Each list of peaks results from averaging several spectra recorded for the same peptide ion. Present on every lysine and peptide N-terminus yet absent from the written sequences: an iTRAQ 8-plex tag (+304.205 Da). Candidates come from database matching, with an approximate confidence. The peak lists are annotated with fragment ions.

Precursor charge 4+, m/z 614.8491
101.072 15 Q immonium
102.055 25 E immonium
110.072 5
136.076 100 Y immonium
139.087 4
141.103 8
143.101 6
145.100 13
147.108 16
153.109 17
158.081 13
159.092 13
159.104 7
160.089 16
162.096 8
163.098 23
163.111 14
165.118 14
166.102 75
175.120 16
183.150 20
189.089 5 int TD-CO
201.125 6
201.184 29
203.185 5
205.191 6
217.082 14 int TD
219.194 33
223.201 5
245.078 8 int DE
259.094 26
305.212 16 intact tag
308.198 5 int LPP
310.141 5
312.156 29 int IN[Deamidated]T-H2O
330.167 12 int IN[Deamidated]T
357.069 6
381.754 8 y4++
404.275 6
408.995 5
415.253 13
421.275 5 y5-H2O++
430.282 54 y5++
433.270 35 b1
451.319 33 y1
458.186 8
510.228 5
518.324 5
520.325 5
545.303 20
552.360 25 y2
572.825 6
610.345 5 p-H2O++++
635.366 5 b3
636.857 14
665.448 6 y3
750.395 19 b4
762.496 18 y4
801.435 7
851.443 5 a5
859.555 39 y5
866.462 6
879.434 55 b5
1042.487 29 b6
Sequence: QTTDEYIN[Deamidated]TILPPLTK 99%
Modifications: deamidation on N8
Formula: C97[13C]14H182N24[15N]2O35
Intensity explained: 53%
Taxon: Escherichia coli
Order not shown by the fragments: I7-L11

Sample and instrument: The sample analysed here came from Escherichia coli. The peptide ions were fragmented by HCD.